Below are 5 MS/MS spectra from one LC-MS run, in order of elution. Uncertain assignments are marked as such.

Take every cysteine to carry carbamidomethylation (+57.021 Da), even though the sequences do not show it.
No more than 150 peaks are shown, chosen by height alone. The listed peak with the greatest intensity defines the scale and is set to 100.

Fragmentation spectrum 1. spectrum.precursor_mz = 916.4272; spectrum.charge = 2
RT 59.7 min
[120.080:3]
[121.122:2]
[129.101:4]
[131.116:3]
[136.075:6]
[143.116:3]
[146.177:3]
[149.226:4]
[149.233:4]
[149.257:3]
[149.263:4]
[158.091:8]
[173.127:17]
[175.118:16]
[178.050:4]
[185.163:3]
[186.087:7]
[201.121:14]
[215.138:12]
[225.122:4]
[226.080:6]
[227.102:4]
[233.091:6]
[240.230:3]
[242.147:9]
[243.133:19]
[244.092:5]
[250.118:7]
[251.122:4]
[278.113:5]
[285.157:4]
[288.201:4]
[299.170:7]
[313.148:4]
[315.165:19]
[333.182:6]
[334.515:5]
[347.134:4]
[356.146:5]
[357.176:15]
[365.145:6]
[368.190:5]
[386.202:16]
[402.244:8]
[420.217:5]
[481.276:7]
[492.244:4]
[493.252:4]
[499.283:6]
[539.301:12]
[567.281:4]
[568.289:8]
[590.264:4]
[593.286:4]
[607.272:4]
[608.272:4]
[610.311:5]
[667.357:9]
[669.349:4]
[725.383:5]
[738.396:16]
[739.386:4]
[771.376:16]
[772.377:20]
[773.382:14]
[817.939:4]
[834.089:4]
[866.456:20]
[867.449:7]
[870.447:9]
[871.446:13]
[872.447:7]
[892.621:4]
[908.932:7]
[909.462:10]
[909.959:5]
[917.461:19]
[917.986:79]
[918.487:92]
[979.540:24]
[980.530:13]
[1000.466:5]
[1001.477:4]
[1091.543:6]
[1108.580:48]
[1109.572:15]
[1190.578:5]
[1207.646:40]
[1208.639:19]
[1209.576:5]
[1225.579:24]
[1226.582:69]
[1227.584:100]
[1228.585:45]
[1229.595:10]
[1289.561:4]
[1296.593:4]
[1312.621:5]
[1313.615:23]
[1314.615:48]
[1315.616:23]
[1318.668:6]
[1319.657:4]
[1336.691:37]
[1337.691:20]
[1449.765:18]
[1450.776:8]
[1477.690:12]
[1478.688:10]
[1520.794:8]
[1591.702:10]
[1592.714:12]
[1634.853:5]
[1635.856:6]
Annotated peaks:
175.118	y1
333.182	y3
420.217	y4
567.281	y5
771.376	y7
870.447	y8
1225.579	y11
1312.621	y12
243.133	b2
357.176	b3
607.272	b5
158.091	y1-NH3
225.122	b2-H2O
215.138	a2
120.080	imm. F
136.075	imm. Y
Peptide matches:
#1 LQ(deam)NYSPEEVGFFSSAR - medium
#2 LQN(deam)YSPEEVGFFSSAR - very low
These differ only in where the modification sits.
Protein: F420-dependent formate dehydrogenase 1 subunit alpha (fdhA1, Q6LXQ1)

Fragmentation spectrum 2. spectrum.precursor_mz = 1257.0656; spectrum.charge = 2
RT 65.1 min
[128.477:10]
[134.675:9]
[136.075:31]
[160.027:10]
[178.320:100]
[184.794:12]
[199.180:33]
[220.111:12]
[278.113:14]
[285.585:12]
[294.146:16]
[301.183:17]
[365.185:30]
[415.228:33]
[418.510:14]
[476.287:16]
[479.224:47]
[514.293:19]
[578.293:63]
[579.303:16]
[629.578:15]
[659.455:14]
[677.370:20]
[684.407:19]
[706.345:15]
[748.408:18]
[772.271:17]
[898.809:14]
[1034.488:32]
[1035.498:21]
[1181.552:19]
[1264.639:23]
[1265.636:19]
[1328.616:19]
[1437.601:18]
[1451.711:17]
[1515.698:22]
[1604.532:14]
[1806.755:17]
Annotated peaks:
294.146	y2
365.185	y3
479.224	y4
578.293	y5
677.370	y6
748.408	y7
1034.488	y10
1181.552	y11
1328.616	y12
1806.755	y16
706.345	b7
301.183	y3-CH4SO
415.228	y4-CH4SO
514.293	y5-CH4SO
199.180	a2
278.113	internal GGY
136.075	imm. Y
1035.498	y10 13C
Peptide matches:
#1 IIGGYSDYEGEFFGNDAVVNAM(ox)K at M+1 - fairly high
Mods: oxidation on M22

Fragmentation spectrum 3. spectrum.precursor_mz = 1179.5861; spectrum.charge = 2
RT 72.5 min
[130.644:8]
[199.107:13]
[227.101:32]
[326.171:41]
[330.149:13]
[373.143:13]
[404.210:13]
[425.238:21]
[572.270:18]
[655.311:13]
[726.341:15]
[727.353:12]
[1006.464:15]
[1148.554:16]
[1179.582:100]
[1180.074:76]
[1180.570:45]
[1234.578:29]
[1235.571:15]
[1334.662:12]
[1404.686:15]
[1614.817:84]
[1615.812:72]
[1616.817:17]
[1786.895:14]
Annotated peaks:
404.210	y4
1006.464	y10
1234.578	y12
1404.686	y14
1614.817	y16
1786.895	y18
227.101	b2
326.171	b3
425.238	b4
572.270	b5
655.311	b6-H2O
726.341	b7-H2O
199.107	a2
1179.582	precursor 2+
1180.074	precursor 2+ 13C
1180.570	precursor 2+ 13C2
1235.571	y12 13C
1615.812	y16 13C
1616.817	y16 13C2
Peptide matches:
#1 (+26)-EAVVM(ox)TAPIAVLDSEASLDAADK - low

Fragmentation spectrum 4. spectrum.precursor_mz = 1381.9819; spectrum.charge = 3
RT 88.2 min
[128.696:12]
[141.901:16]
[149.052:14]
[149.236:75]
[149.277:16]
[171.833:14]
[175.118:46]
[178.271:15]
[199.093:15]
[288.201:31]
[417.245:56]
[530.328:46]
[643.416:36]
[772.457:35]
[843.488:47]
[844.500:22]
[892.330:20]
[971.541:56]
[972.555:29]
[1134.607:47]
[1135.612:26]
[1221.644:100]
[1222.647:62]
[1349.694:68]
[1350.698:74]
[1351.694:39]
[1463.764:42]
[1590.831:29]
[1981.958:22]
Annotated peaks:
175.118	y1
288.201	y2
417.245	y3
530.328	y4
643.416	y5
772.457	y6
843.488	y7
971.541	y8
1134.607	y9
1221.644	y10
1349.694	y11
1590.831	y13
892.330	b7
1135.612	y9 13C
1222.647	y10 13C
1350.698	y11 13C
1351.694	y11 13C2
Peptide matches:
#1 EAEDWFNTQTEELNQQVVSSSEQLQSYQAEIIELR at M+2 - medium
#2 EAEDWFNTQTEELNQQVVSSSEQLQ(deam)SYQAEIIELR at M+1 - very low
The extra dalton could be deamidation or an isotope peak.

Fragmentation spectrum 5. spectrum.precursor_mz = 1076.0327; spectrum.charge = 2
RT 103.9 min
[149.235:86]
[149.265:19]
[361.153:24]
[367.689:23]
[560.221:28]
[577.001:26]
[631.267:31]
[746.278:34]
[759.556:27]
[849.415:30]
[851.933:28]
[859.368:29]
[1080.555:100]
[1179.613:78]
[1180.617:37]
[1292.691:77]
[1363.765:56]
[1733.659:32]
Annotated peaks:
1080.555	y10
1179.613	y11
1292.691	y12
1363.765	y13
560.221	b5
859.368	b8
1180.617	y11 13C
Peptide matches:
#1 LDTDDDLAIVGTE(me)AYEGVIK - very low
#2 LDTDDDLAIVGTEAYE(me)GVIK - very low
These differ only in where the modification sits.

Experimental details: The sample was taken from Methanococcus maripaludis. Sample details: material: Strep-Tactin affinity-purified protein complexes. Digested with trypsin. The instrument in this experiment was Orbitrap Fusion Lumos.